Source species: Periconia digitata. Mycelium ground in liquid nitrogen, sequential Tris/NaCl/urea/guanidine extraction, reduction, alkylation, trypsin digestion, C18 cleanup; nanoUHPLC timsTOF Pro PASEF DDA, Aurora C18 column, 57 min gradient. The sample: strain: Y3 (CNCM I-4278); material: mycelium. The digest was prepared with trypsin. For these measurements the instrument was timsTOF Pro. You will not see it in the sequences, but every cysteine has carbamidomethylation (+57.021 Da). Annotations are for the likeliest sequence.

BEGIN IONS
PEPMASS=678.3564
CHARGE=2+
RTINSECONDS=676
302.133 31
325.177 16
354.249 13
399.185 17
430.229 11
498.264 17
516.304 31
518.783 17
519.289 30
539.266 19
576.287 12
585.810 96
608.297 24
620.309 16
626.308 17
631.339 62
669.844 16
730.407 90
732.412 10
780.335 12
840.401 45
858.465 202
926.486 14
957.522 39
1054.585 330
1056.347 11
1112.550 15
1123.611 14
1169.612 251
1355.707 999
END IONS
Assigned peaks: y5 516.304 | y6 631.339 | y7 730.407 | y8 858.465 | y9 957.522 | y10 1054.585 | y11 1169.612 | b3 302.133 | b4 399.185 | b6 626.308 | b8 840.401 | b11 1112.550 | y3-H2O 354.249 | y10-H2O++ 518.783 | y10-NH3++ 519.289 | b6-H2O 608.297 | precursor-NH3++ 669.844 | precursor 1355.707
Possible sequences:
- SVDPVQVDGSKPK (confidence 99%)
Modified residues: none
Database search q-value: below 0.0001
From protein: Serine aminopeptidase S33 domain-containing protein (PDIGIT_LOCUS10074, A0A9W4UI44)
Location: 189-201
Species: Periconia digitata
Precursor neutral mass: 1354.698 Da